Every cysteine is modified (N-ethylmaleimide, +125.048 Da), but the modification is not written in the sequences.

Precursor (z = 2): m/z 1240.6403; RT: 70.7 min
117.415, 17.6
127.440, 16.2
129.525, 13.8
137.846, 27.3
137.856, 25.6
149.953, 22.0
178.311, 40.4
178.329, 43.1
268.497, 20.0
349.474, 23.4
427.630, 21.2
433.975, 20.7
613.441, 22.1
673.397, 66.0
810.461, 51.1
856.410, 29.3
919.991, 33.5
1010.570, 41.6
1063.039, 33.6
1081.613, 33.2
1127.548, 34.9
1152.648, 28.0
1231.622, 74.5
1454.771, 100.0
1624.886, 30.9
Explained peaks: {"673.397": "y6", "810.461": "y7", "856.410": "b8", "919.991": "y18^2+", "1010.570": "y9", "1063.039": "y21^2+", "1081.613": "y10", "1127.548": "y22^2+", "1152.648": "y11", "1231.622": "parent-18^2+", "1454.771": "y14", "1624.886": "y16"}
First choice: ILEGNDVDAVSQSAASIHGQTLVR 90%
Modifications: none; Theoretical neutral mass: 2479.2667 Da; Precursor error: -0.3 ppm; Bond coverage: 10 of 23; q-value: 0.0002; Measured neutral mass: 2479.266 Da; Termini: one end was not made by the enzyme; Order not fixed by the main ion series: G4-D6, V7-D8, A9-V10, S11-S13, S16-I17, G19-R24

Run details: The study's record names Yarrowia lipolytica and Rhodotorula toruloides. Recorded for this sample: strain: IFO0880; material: cells; method: label-free data-dependent acquisition, Orbitrap Fusion Lumos. Proteins were cut into peptides with trypsin. Dissociation method: HCD.